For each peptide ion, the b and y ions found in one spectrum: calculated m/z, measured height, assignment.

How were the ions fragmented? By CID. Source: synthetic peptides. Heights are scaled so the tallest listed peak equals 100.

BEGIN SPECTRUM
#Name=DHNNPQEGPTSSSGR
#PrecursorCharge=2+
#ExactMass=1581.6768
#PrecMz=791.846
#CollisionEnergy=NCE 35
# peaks
253.093 | 10 b2
319.172 | 6 y3
367.136 | 18 b3
406.204 | 8 y4
418.170 | 3 b7++
446.681 | 6 b8++
481.179 | 35 b4
493.237 | 13 y5
551.760 | 7 y11++
578.232 | 2 b5
594.284 | 4 y6
691.337 | 12 y7
704.790 | 5 b14++
706.290 | 3 b6
734.332 | 22 y14++
748.358 | 97 y8
835.333 | 34 b7
877.401 | 23 y9
892.354 | 4 b8
1090.455 | 3 b10
1102.512 | 100 y11
1177.487 | 3 b11
1216.555 | 18 y12
1264.519 | 3 b12
1330.598 | 20 y13
1408.572 | 2 b14
END SPECTRUM

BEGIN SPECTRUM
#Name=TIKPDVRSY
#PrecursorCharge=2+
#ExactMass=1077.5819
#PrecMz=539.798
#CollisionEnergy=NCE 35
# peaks
215.139 | 3 b2
343.234 | 2 b3
405.745 | 2 b7++
425.214 | 5 y3
432.732 | 90 y7++
440.287 | 2 b4
449.261 | 1 b8++
489.274 | 4 y8++
524.283 | 44 y4
555.314 | 25 b5
639.310 | 3 y5
654.382 | 3 b6
736.362 | 100 y6
864.457 | 16 y7
END SPECTRUM

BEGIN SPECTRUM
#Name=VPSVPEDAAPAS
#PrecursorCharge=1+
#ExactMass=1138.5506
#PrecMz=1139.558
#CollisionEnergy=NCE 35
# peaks
345.177 | 1 y4
383.229 | 3 b4
480.282 | 1 b5
609.324 | 7 b6
660.284 | 6 y7
724.351 | 23 b7
757.336 | 100 y8
795.388 | 15 b8
856.405 | 11 y9
866.425 | 99 b9
943.437 | 3 y10
963.478 | 3 b10
1034.515 | 28 b11
1040.490 | 11 y11
END SPECTRUM

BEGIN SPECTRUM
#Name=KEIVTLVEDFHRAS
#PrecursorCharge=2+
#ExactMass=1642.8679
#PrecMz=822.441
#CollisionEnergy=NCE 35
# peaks
258.145 | 5 b2
333.188 | 11 y3
371.229 | 8 b3
470.297 | 27 b4
571.345 | 11 b5
587.821 | 7 b10++
617.315 | 47 y5
637.330 | 4 y11++
656.351 | 5 b11++
684.429 | 28 b6
693.872 | 18 y12++
732.342 | 33 y6
734.401 | 47 b12++
758.394 | 21 y13++
769.920 | 100 b13++
783.497 | 33 b7
861.385 | 62 y7
912.540 | 13 b8
960.453 | 75 y8
1027.567 | 34 b9
1073.537 | 42 y9
1174.585 | 79 y10
1273.654 | 25 y11
1311.694 | 16 b11
1386.738 | 11 y12
1515.780 | 10 y13
END SPECTRUM

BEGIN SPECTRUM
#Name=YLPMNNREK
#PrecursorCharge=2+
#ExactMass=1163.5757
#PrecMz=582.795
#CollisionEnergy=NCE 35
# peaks
277.155 | 3 b2
444.721 | 100 y7++
501.263 | 2 y8++
660.342 | 3 y5
791.383 | 1 y6
888.436 | 21 y7
889.435 | 9 b7
1018.477 | 1 b8
END SPECTRUM

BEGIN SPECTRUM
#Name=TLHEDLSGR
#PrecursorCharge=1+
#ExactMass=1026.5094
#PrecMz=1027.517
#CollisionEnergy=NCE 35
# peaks
319.172 | 4 y3
352.198 | 8 b3
432.257 | 100 y4
481.241 | 10 b4
547.283 | 50 y5
596.267 | 28 b5
676.326 | 6 y6
709.352 | 37 b6
796.384 | 35 b7
813.385 | 18 y7
853.405 | 23 b8
926.469 | 9 y8
END SPECTRUM

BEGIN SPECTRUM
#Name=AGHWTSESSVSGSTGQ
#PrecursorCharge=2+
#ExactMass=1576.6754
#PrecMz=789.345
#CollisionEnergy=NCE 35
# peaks
266.125 | 4 b3
305.146 | 11 y3
392.178 | 5 y4
449.199 | 18 y5
452.204 | 4 b4
472.199 | 2 b9++
521.733 | 1 b10++
536.231 | 90 y6
553.252 | 12 b5
593.760 | 2 b12++
635.299 | 30 y7
637.276 | 2 b13++
640.284 | 11 b6
687.800 | 14 b14++
716.310 | 100 b15++
722.332 | 22 y8
725.316 | 16 y14++
753.826 | 18 y15++
769.326 | 33 b7
809.364 | 19 y9
856.358 | 25 b8
938.406 | 8 y10
943.390 | 22 b9
1025.438 | 44 y11
1042.459 | 83 b10
1126.486 | 6 y12
1129.491 | 48 b11
1186.512 | 17 b12
1273.544 | 29 b13
1312.565 | 4 y13
1374.592 | 14 b14
1431.614 | 18 b15
END SPECTRUM